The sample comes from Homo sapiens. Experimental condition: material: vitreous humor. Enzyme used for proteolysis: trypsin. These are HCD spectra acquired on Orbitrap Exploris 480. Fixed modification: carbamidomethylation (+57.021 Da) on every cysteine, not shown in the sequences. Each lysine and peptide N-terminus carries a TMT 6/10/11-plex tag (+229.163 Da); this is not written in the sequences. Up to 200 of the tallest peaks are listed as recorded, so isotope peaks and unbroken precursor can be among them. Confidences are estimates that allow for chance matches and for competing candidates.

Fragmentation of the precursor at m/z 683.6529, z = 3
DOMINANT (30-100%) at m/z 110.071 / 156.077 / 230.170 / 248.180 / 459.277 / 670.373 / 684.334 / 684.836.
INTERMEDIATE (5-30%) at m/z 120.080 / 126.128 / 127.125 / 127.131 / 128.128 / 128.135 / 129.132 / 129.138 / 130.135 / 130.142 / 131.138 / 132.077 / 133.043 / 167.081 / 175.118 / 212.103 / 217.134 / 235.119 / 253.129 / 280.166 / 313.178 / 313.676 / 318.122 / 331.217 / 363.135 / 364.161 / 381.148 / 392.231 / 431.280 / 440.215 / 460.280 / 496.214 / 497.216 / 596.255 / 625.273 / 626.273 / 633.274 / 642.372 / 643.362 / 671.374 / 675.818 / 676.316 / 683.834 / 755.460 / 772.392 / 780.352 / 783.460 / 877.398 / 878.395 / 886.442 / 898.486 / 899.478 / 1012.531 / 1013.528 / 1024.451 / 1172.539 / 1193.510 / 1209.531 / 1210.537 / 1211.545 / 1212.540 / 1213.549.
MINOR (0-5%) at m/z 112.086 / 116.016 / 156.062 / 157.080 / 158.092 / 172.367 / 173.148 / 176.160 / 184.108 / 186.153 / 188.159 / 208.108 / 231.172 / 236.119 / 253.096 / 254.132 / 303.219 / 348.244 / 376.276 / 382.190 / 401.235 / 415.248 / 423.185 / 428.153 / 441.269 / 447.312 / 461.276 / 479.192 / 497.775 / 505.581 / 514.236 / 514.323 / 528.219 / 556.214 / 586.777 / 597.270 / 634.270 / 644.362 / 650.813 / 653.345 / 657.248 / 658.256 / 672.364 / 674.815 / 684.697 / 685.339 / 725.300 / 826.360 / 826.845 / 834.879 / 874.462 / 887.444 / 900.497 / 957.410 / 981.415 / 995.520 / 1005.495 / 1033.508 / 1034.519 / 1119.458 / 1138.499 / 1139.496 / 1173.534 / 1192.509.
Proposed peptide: TQPNLDNCPFHDQPH
Certainty: 99%
Modifications: only the fixed ones
Calculated mass: 2047.9373 Da
Matched intensity: 59%
From protein: Cystatin-C (CST3, P01034)
Protein's organism: Homo sapiens
Explained peaks: 156.077 is y1; 253.129 is y2; 496.214 is y4; 633.274 is y5; 780.352 is y6; 877.398 is y7; 331.217 is b1; 459.277 is b2; 670.373 is b4; 783.460 is b5; 898.486 is b6; 1012.531 is b7; 1172.539 is b8; 834.879 is b12^2+; 235.119 is y2-H2O; 364.161 is y3-NH3; 479.192 is y4-NH3; 441.269 is b2-H2O; 653.345 is b4-NH3; 995.520 is b7-NH3; 826.360 is b12-NH3^2+; 303.219 is a1; 431.280 is a2; 755.460 is a5; 184.108 is internal-PN-CO; 212.103 is internal-PN; 253.096 is internal-HD; 382.190 is internal-PFH; 440.215 is internal-PNLD; 497.216 is internal-PFHD; 528.219 is internal-FHDQ; 625.273 is internal-PFHDQ; 110.071 is H immonium; 120.080 is F immonium; 133.043 is C(cam) immonium; 230.170 is intact tag; 126.128 is tag reporter; 127.125 is tag reporter; 127.131 is tag reporter; 128.128 is tag reporter; 128.135 is tag reporter; 129.132 is tag reporter; 129.138 is tag reporter; 130.135 is tag reporter; 130.142 is tag reporter; 131.138 is tag reporter; 157.080 is y1 isotope; 231.172 is intact tag isotope; 254.132 is y2 isotope; 460.280 is b2 isotope; 626.273 is internal-PFHDQ isotope; 671.374 is b4 isotope; 878.395 is y7 isotope; 1013.528 is b7 isotope; 1173.534 is b8 isotope